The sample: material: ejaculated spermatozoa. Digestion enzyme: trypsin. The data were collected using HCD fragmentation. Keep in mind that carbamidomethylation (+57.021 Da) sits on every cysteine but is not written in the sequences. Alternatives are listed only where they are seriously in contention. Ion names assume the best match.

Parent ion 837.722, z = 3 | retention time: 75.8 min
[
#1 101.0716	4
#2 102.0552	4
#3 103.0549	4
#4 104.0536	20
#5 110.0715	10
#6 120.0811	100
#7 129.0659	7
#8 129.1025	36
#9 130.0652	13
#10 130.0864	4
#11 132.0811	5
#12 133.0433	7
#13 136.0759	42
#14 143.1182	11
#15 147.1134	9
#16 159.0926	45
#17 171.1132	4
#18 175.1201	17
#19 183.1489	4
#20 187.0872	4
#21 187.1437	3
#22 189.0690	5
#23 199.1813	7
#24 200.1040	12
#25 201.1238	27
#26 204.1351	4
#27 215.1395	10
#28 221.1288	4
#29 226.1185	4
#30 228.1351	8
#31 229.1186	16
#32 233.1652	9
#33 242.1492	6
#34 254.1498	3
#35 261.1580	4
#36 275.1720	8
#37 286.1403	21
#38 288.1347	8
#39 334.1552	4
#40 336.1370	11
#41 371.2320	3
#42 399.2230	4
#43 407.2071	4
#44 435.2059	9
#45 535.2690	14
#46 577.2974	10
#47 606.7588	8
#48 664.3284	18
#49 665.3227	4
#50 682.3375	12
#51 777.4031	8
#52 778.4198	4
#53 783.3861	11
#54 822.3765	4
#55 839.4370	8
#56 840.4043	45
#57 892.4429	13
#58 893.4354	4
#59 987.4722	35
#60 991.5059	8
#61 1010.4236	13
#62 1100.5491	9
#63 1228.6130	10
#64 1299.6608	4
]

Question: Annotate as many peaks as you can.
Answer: 175.1201: y1 +R, 535.2690: y4 +SCL, 682.3375: y5 +F, 783.3861: y6 +T, 840.4043: y7 +G, 987.4722: y8 +F, 1100.5491: y9 +L, 1228.6130: y11 +GA, 1299.6608: y12 +A, 189.0690: b2 +MG, 336.1370: b3 +F, 435.2059: b4 +V, 1010.4236: b10, 664.3284: y5-H2O, 577.2974: y10-H2O^2+, 101.0716: int AG-CO, 129.0659: int AG, 143.1182: int AV-CO, 171.1132: int AV, 200.1040: int AAG, 228.1351: int AVG, 233.1652: int LF-CO, 242.1492: int GAL, 261.1580: int LF, 104.0536: imm. M, 120.0811: imm. F, 133.0433: imm. C(cam)

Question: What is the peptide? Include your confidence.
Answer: MGFVMGCAVGMAAGALFGTFSCLR
Confidence: 99%

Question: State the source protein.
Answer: Reactive oxygen species modulator 1 (ROMO1, P60602), residues 21 to 44.

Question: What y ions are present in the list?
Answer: y1, y4, y5, y6, y7, y8, y9, y11 and y12.

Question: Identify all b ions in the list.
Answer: b2, b3, b4 and b10.

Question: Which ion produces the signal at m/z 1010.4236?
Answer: For m/z 1010.4236, the assignment is b10: the first 10 residues (MGFVMGCAVG), charge 1+.